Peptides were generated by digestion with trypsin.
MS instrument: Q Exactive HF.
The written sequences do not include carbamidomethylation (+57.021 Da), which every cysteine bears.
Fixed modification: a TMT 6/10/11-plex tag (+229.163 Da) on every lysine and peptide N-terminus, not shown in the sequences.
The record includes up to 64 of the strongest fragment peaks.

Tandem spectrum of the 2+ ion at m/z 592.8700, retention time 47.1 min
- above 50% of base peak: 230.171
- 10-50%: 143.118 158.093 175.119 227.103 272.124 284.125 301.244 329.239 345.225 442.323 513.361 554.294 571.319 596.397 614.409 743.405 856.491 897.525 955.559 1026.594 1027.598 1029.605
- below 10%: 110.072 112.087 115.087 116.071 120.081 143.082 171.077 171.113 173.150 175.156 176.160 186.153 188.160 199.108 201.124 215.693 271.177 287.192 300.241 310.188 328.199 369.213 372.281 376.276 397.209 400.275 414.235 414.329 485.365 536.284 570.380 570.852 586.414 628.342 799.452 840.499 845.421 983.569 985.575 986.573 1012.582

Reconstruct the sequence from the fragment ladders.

Since the precursor at m/z 592.8700 has charge 2+, its neutral mass is 1183.725 Da.

With water plus a proton (19.018) as the starting point, the y ladder from the C-terminus reads:
y1 175.119: +156.101 = R
y3 345.225: +170.106 = a gap that could be A + V, or G + L/I
y 856.491: +511.266 = an unassigned stretch
Gap between the last y ion and the whole peptide (MH+): 328.24 = V with the terminal +229.16

b ions in order from the N-terminus, measured from a proton (1.007):
b1 329.239: +328.232 = V with the terminal +229.16
b2 400.275: +71.036 = A
b3 513.361: +113.086 = L/I
b 897.525: +384.164 = an unassigned stretch
How far from the last b ion to MH+ minus water? 269.20 = a gap that could be L/I + R

From b 513.361, y 345.225 and the neutral mass: 327.15 = an unassigned stretch
From b 897.525, y 345.225 and the neutral mass: 57.01 = G
From b 897.525, y 175.119 and the neutral mass: 113.10 = L/I

What the steps support is VAL(327.15 Da)GLR; they leave the rest open. L stands for leucine or isoleucine, which have the same mass.

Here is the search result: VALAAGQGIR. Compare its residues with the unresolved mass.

The gap of 327.15 is AAGQ, calculated 327.154.
Calculated mass 1183.724 Da; observed 1183.725 Da.

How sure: 0.98
Assignments:
mz,ion
175.119,y1
345.225,y3
856.491,y9
329.239,b1
400.275,b2
513.361,b3
897.525,b8
158.093,y1-NH3
271.177,y2-NH3
328.199,y3-NH3
301.244,a1
372.281,a2
485.365,a3
112.087,imm R-NH3
230.171,cleaved tag